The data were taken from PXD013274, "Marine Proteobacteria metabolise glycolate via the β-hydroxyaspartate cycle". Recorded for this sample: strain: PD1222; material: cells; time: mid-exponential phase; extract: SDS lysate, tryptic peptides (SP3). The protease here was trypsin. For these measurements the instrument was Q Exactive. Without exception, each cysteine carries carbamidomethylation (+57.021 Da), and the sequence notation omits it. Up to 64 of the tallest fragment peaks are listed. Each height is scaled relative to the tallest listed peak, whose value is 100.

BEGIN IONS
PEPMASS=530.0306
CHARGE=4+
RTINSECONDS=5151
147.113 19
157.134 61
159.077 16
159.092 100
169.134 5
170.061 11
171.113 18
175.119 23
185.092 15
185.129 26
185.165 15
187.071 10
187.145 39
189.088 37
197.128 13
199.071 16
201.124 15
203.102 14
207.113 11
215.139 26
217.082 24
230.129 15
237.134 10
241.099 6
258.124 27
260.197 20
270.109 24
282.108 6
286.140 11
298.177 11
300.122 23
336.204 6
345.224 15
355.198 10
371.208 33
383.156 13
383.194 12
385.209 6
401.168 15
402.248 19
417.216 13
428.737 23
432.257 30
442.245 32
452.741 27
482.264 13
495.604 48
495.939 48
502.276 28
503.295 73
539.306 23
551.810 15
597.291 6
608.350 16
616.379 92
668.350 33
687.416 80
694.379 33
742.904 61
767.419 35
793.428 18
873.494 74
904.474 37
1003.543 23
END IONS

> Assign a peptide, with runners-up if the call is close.
DTTTLTPGDLVVHVEHGIGR (prob. 0.99)

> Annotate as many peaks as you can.
175.119 is y1, 189.088 is a2, 199.071 is b2-H2O, 217.082 is b2, 270.109 is int(PGD), 286.140 is int(GDL), 300.122 is b3-H2O, 336.204 is int(VVH), 345.224 is y3, 383.194 is int(PGDL), 385.209 is int(GDLV), 401.168 is b4-H2O, 402.248 is y4, 452.741 is y8++, 482.264 is int(PGDLV), 495.604 is y14+++, 495.939 is y14+++ iso1, 502.276 is y9++, 539.306 is y5, 551.810 is y10++, 608.350 is y11++, 668.350 is y6, 694.379 is y13++, 742.904 is y14++, 767.419 is y7, 793.428 is y15++, 904.474 is y8, 1003.543 is y9
Apparently also in the isolation window: AIWALASGLR [z=2] - 185.129 is b2, 371.208 is b3, 432.257 is y4, 442.245 is b4, 503.295 is y5, 616.379 is y6, 687.416 is y7, 873.494 is y8